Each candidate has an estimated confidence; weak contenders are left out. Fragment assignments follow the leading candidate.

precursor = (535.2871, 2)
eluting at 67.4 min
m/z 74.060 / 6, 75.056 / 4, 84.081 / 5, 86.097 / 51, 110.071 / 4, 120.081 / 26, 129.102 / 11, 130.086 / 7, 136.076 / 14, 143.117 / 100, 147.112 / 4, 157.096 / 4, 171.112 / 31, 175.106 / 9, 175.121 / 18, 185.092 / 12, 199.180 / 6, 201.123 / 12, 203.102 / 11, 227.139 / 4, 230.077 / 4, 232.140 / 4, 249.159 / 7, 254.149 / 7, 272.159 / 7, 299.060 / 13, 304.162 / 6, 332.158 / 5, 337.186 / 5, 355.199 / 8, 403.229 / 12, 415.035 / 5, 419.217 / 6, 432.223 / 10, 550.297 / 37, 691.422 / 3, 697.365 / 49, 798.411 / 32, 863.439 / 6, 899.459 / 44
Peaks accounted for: 74.06: immonium T, 86.10: immonium L/I, 120.08: immonium F, 143.12: a2, 171.11: b2, 175.11: TT-CO internal, 175.12: y1, 185.09: TT-H2O internal, 203.10: TT internal, 254.15: b3-H2O, 272.16: b3, 304.16: y2, 355.20: b4-H2O, 403.23: y3, 550.30: y4, 697.37: y5, 798.41: y6, 899.46: y7
Best match: GITTFFVER
Certainty: high, 99%
PTMs: none | Chemical formula: C50H76N12O14 | Theoretical neutral mass: 1068.5604 Da | Intensity explained: 77% | Bonds covered: 7 of 8 | Protein match: Short/branched chain specific acyl-CoA dehydrogenase, mitochondrial (A0A7M7G5K5) | Residues: 214-222 | Protein's organism: Nasonia vitripennis | Observed mass: 1068.560 Da

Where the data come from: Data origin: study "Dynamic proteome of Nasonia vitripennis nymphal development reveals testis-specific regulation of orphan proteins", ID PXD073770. The sample originates from Nasonia vitripennis. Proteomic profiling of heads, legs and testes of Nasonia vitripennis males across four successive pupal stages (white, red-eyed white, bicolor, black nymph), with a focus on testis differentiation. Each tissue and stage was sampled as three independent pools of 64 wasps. The protease used was trypsin. Spectra were acquired on Q Exactive HF.